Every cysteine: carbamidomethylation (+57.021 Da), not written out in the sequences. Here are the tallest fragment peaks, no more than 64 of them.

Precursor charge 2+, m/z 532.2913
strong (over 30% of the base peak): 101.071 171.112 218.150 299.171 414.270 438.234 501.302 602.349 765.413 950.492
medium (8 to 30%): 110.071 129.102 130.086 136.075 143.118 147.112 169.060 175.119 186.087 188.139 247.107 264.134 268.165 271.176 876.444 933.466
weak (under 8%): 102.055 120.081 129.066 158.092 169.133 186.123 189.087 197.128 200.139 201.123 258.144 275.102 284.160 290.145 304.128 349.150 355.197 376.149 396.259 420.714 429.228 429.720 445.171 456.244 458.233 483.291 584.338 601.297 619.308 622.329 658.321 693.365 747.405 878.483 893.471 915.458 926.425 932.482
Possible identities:
#1 LGQYTSPVAK	firm, 99%
Modifications: none; Calculated mass: 1062.5710 Da; Backbone bonds with an ion: 8 of 9; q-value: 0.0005; Residues whose order the peaks leave open: P7-V8
Annotated peaks:
- 101.071: Q immonium
- 129.102: y1-H2O+
- 130.086: y1-NH3+
- 136.075: Y immonium
- 143.118: a2+
- 147.112: y1+
- 158.092: int GQ-CO
- 169.133: int PV-CO
- 171.112: b2+
- 186.087: int GQ
- 189.087: int TS
- 197.128: int PV
- 200.139: y2-H2O+
- 201.123: y2-NH3+
- 218.150: y2+
- 268.165: int PVA
- 271.176: a3+
- 284.160: int SPV
- 299.171: b3+
- 349.150: int GQY
- 355.197: int SPVA
- 396.259: y4-H2O+
- 414.270: y4+
- 438.234: y8-H2O++
- 483.291: y5-H2O+
- 501.302: y5+
- 584.338: y6-H2O+
- 602.349: y6+
- 747.405: y7-H2O+
- 765.413: y7+
- 876.444: y8-NH3+
- 893.471: y8+
- 932.482: y9-H2O+
- 933.466: y9-NH3+
- 950.492: y9+

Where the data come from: Proteolytic enzyme: trypsin. Spectrometer: Q Exactive HF-X.